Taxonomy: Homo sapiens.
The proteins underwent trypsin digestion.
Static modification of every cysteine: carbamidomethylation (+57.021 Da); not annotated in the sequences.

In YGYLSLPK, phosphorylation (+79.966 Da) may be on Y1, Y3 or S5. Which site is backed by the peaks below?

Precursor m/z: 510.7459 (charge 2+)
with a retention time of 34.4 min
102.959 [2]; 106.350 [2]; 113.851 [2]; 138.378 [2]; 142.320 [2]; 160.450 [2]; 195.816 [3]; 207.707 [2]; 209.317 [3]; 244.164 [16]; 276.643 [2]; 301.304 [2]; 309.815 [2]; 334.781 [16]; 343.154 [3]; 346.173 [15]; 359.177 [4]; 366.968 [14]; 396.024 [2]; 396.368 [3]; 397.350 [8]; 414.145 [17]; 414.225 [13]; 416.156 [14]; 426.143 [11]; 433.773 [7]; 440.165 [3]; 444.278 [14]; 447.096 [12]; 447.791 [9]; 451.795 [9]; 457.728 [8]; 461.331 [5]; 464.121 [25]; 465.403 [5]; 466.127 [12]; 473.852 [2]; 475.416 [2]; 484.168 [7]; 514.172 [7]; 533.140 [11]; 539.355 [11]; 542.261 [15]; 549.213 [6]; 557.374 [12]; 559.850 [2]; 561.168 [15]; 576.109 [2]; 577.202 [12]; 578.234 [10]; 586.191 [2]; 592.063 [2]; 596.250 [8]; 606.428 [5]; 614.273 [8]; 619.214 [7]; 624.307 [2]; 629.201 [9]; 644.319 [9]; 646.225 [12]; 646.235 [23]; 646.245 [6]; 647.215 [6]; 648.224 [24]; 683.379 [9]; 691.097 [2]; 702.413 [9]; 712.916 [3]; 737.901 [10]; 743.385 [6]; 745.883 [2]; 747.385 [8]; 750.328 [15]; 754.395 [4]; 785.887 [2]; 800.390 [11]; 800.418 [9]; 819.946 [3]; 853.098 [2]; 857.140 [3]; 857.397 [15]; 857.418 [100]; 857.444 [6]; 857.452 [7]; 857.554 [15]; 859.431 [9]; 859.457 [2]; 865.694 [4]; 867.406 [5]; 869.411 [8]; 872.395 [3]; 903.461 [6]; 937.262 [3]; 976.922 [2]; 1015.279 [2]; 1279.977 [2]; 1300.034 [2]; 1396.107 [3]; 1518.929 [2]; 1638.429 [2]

The location is Y3: YGY(+79.97)LSLPK. It is Y3, and not Y1, that fits y6 at 800.390 and y7 at 857.418. The modification must be on Y3, not on S5, to fit y4 at 444.278, b3 at 464.121 and b4 at 577.202.

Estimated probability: 90%
Assignments: 244.16 is y2 | 444.28 is y4 | 464.12 is b3 | 539.36 is y5-H2O | 577.20 is b4 | 646.23 is b5-H2O | 800.39 is y6 | 857.42 is y7